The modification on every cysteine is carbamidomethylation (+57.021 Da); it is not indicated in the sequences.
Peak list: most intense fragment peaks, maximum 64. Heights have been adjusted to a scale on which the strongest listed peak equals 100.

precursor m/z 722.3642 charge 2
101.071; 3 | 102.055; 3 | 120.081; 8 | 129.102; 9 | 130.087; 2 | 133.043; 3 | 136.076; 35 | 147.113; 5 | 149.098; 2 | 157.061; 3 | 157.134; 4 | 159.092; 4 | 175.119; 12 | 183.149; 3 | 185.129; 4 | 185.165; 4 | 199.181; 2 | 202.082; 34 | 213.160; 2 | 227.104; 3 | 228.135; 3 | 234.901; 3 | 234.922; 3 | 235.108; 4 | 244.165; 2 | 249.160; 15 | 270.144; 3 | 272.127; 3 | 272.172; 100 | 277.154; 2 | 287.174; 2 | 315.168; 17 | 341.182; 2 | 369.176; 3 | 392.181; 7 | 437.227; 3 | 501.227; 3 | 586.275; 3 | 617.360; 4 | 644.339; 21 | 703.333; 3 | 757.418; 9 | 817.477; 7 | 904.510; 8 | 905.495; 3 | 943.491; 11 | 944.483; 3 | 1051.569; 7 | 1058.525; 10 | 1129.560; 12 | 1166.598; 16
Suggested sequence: SNLADWLGSLDPR
ID confidence: almost certain
Modified residues: none; Formula: C63H98N18O21; Precursor mass error: -1.1 ppm; Matched intensity: 57%; Bonds covered: 8 of 12; Residues the ladder does not order: S1-N2, G8-D11
What each peak is: 157.13: int(LA-CO), 159.09: W immonium, 175.12: y1, 185.13: int(LA), 202.08: b2, 228.14: int(NL), 272.17: y2, 287.17: a3, 315.17: b3, 369.18: b4-NH3, 501.23: b5, 644.34: y6, 757.42: y7, 943.49: y8, 1058.53: y9, 1129.56: y10

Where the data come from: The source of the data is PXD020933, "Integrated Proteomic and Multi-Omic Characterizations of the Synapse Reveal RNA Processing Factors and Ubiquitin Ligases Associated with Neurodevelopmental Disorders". Organisms in this study: Homo sapiens and Mus musculus. Experimental condition: strain: hiPSC-derived induced neurons; material: induced neurons; time: 3 weeks; extract: postsynaptic density fraction. Peptides were produced with trypsin as the protease. Setup: Q Exactive, HCD.